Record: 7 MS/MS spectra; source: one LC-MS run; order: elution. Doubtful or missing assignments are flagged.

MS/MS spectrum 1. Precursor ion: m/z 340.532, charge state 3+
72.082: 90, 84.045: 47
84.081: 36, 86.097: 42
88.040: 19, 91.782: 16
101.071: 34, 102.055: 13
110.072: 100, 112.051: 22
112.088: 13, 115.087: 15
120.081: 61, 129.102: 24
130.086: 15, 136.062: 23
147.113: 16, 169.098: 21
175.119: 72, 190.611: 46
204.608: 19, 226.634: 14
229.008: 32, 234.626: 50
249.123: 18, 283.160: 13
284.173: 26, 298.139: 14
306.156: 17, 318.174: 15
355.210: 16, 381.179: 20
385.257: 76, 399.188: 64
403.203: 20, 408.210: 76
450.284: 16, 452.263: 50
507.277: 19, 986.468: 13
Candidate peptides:
* GRGHVQPIR, 0.30
* something else, 0.70
Peak assignments:
mz,ion
72.082,imm(V)
84.045,imm(Q-NH3)
86.097,imm(L/I)
101.071,imm(Q)
110.072,imm(H)
112.088,imm(R-NH3)
175.119,y1
204.608,b4^2+
318.174,b6^2+
385.257,y3
408.210,b4
507.277,b5

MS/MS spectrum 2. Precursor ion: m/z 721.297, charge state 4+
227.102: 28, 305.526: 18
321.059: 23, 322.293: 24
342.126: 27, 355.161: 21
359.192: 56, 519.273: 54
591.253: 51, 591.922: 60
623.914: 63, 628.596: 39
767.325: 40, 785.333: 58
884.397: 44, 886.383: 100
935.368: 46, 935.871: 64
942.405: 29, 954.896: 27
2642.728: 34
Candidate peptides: no peptide assigned

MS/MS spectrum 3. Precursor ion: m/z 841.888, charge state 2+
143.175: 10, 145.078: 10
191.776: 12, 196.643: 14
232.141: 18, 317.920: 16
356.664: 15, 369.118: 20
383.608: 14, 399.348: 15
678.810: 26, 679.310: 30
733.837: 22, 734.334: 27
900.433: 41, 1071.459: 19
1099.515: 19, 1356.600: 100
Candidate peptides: none found

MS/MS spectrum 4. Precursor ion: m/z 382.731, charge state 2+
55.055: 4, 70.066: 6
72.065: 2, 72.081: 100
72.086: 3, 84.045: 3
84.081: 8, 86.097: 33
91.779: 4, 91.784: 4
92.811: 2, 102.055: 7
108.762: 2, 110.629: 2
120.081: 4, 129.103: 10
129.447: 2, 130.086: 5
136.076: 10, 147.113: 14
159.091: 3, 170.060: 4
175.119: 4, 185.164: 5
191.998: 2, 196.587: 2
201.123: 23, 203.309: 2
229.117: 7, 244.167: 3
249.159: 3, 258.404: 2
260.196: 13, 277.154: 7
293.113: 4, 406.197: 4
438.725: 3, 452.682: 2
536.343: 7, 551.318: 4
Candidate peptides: not identified

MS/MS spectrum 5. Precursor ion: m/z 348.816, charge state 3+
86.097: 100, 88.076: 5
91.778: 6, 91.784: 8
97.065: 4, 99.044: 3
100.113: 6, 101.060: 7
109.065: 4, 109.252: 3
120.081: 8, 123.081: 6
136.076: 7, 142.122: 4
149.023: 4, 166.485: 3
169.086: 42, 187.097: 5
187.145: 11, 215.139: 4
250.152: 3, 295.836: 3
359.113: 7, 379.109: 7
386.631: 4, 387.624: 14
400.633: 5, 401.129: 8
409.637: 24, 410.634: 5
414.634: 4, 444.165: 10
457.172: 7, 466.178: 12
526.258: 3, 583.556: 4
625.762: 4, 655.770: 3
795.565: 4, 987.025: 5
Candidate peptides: no reliable match

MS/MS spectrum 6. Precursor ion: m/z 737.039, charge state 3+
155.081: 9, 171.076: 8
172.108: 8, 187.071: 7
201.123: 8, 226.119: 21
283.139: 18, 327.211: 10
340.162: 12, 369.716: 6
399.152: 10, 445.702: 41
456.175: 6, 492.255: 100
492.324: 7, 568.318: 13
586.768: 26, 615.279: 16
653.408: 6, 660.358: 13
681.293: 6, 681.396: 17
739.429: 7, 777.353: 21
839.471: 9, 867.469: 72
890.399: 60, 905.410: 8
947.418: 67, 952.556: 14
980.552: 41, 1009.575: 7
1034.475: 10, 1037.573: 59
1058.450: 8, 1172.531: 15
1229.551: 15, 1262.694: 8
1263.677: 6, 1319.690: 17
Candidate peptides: no confident match

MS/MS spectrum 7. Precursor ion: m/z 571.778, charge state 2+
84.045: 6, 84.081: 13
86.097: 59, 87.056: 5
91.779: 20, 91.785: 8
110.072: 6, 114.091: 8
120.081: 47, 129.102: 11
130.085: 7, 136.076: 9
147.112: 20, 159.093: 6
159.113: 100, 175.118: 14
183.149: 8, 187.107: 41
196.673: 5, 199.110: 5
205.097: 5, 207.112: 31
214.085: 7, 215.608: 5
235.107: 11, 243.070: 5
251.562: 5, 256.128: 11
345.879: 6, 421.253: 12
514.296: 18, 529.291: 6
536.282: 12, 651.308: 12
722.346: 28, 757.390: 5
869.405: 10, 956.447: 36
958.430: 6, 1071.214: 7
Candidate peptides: unknown

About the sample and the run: The analysed material came from Mus musculus. The sample: material: retina; genotype: Pde6b rd10 homozygous; health: retinitis pigmentosa model; time: postnatal day 38; setting: dark rearing to postnatal day 28, then cyclic light rearing for 9 days; sex: male. Proteins were cut into peptides with trypsin. Mass spectrometer: Q Exactive. Fragmentation method: HCD.